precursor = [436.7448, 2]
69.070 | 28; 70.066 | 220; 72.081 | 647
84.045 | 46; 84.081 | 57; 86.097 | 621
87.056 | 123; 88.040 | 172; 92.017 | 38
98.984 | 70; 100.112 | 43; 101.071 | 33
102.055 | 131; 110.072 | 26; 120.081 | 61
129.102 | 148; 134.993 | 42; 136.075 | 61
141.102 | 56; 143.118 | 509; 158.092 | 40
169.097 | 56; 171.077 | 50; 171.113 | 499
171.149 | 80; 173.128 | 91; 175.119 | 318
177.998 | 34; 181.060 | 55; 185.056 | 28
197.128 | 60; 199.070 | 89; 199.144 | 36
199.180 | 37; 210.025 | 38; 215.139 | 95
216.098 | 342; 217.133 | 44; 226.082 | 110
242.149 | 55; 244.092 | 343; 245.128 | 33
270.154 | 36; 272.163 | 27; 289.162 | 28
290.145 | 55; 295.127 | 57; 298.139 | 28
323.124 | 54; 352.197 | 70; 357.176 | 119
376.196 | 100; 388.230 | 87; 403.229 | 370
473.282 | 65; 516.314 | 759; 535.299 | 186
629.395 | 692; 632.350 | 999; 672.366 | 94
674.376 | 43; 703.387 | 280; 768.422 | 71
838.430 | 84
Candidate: NEIILDR
Confidence: 0.99
Modified residues: none; Chemical formula: C37H65N11O13; Calculated monoisotopic mass: 871.4763 Da; Matched intensity: 43%; Organism: Flavobacterium johnsoniae; Residues the ladder does not order: N1-E2
Assignments: y1 (175.12) | y2 (290.15) | y3 (403.23) | y4 (516.31) | y5 (629.40) | b2 (244.09) | b3 (357.18) | y1-NH3 (158.09) | b2-H2O (226.08) | a1 (87.06) | a2 (216.10) | imm. E-H2O (84.05) | imm. L/I (86.10) | imm. D (88.04) | imm. E (102.06)

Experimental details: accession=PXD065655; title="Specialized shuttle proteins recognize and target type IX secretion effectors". Species of origin: Flavobacterium johnsoniae. Recorded for this sample: strain: CJ1827 (streptomycin-resistant derivative of ATCC 17061); material: cell lysate; medium: Casitone Yeast Extract (CYE); extract: anti-GFP co-immunoprecipitation after DSSO cross-linking. Digestion: trypsin. MS instrument: Q Exactive Plus. The software merged each recognised isotope cluster into one peak at charge 1.